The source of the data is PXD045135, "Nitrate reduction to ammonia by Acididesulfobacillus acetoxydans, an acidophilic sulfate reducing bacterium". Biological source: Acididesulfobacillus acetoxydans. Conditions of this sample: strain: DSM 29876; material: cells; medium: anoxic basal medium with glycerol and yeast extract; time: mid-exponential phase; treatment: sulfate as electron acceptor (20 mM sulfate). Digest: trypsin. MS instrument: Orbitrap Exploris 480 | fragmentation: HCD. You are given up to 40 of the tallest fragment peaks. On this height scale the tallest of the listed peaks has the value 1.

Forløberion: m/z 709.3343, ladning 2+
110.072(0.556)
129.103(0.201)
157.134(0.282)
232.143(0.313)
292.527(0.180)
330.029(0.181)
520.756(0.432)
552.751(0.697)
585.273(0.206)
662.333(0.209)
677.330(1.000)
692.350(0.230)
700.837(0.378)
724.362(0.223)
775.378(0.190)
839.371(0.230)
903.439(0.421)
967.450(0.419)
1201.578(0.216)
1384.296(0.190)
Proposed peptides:
1. ALEHQDTLMM(ox)GR (confidence 50%)
2. ALEHQDTLM(ox)MGR (confidence 40%)
The peaks do not settle the modification site.
Source protein: Adenylosuccinate lyase (DEACI_1631, A0A8S0W2T4) | Protein positions: 128-139 | Species: Acididesulfobacillus acetoxydans | Measured neutral mass: 1416.654 Da
Identified fragments (top candidate):
552.751,y9^2+
110.072,Imm-H
520.756,y9-CH4SO^2+
903.439,y8-CH4SO
967.450,y8
700.837,p-NH3^2+
232.143,y2
157.134,a2
839.371,y7
724.362,y6